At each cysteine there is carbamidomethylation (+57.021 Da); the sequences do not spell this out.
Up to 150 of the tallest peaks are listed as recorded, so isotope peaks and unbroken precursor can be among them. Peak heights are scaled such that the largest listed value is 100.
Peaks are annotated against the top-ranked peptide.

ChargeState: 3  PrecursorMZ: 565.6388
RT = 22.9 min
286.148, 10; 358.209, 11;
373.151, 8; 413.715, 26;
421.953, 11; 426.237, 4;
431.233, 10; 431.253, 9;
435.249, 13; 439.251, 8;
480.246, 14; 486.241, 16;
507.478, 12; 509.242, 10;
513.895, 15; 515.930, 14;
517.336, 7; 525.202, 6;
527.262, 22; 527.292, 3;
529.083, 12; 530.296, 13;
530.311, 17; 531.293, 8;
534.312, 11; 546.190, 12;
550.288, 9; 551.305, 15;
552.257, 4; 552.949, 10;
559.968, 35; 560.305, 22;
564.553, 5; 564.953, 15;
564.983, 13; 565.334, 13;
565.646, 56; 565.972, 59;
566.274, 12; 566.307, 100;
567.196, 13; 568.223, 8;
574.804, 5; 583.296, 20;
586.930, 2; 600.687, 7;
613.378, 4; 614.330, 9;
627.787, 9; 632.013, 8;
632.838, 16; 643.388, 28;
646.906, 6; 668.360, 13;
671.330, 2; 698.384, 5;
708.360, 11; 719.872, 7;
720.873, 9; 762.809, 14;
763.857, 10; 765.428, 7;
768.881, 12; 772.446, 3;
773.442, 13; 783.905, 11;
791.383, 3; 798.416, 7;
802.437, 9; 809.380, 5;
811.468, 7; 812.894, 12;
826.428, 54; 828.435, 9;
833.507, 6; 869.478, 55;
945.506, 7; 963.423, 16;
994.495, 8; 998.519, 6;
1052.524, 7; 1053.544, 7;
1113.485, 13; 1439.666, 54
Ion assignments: y3-NH3 (286.148); b7²⁺ (413.715); y9-H2O²⁺ (426.237); y5 (431.233); y9²⁺ (435.249); y6 (530.311); p-NH3³⁺ (559.968); p-NH3³⁺ M+1 (560.305); b10²⁺ (583.296); b11²⁺ (632.838); y7 (643.388); b12²⁺ (668.360); y14²⁺ (719.872); y8 (772.446); y15²⁺ (783.905); b7-NH3 (809.380); b7 (826.428); y9 (869.478); y10 (998.519); b9 (1052.524)
Candidate peptides: {"KQVGHFEPELVAGRGA": "firm, 99%"}
Molecular formula: C75H119N23O22; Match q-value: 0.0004; Stretches of unproven order: V3-F6, G13-A16

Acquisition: Organism(s): Chlamydomonas reinhardtii. Sample conditions: material: purified mitochondria; extract: immunoprecipitation eluate. Enzyme: trypsin. Instrument for these spectra: Q Exactive.